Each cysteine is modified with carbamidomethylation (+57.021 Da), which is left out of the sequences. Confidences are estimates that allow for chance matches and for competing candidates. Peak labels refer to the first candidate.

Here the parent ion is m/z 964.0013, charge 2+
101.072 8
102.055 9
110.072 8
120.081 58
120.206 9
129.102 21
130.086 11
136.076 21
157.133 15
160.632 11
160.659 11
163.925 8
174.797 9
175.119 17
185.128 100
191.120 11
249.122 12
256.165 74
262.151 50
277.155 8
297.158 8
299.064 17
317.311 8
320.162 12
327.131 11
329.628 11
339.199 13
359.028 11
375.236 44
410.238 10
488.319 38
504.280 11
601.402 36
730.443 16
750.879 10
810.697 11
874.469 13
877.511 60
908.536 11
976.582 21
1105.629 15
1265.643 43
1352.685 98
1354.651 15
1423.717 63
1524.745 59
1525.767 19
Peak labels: b_2 at 185.128; y_11 at 1352.685; b_3 at 256.165; y_12 at 1423.717; y_7 at 877.511; immonium F at 120.081; y_2 at 262.151; y_3 at 375.236; y_10 at 1265.643; y_4 at 488.319; y_5 at 601.402; y_8 at 976.582; y_1 at 175.119; y_6 at 730.443; y_9 at 1105.629; a_2 at 157.133; FT internal at 249.122; AFT internal at 320.162; b_5 at 504.280; immonium E at 102.055
Possible identities:
1. LAAFTASCEVFEILLSR | very high
Modifications: only the fixed ones
Calculated monoisotopic mass: 1925.9921 Da
Precursor mass error: -2.1 ppm
Protein match: Dynein axonemal heavy chain 10 (DNAH10, Q8IVF4)
Protein's organism: Homo sapiens
Neutral mass: 1925.988 Da
Order not shown by the fragments: L1-A2, F4-T5

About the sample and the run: The sample was prepared from Homo sapiens. Sample conditions: material: ejaculated spermatozoa. The protease here was trypsin. Peptides were fragmented with HCD.